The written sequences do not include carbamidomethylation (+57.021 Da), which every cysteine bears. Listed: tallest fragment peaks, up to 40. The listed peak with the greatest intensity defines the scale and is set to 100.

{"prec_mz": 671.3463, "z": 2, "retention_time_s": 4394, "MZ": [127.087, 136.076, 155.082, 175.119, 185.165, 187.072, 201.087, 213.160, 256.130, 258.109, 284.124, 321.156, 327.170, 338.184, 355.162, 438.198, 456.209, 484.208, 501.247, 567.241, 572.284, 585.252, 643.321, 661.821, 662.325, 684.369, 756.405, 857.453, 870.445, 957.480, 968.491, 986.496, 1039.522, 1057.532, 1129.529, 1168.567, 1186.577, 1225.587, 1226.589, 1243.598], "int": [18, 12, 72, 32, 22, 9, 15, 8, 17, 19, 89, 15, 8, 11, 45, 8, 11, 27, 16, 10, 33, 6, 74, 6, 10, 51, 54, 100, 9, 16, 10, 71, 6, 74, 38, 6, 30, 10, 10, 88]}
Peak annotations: {"175.119": "y1", "185.165": "a2", "213.160": "b2", "684.369": "y6", "870.445": "y7", "957.480": "y8", "1129.529": "y10"}
ID: LVGDSWPLSPDR
Match probability: 90%
Mods: none
Elemental formula: C60H92N16O19
Calculated mass: 1340.6725 Da
Explained intensity: 15%
From protein: S-methyl-5-thioribose kinase (mtnK, A0A1J5JLA0)
Precursor neutral mass: 1340.678 Da
Order not shown by the fragments: L1-V2, G3-D4, P7-D11

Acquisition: The sample was prepared from Moorella thermoacetica ATCC 39073. Recorded for this sample: strain: ATCC 39073. The digestion used trypsin. Fragmentation was carried out by HCD, with Orbitrap Fusion Lumos as the instrument.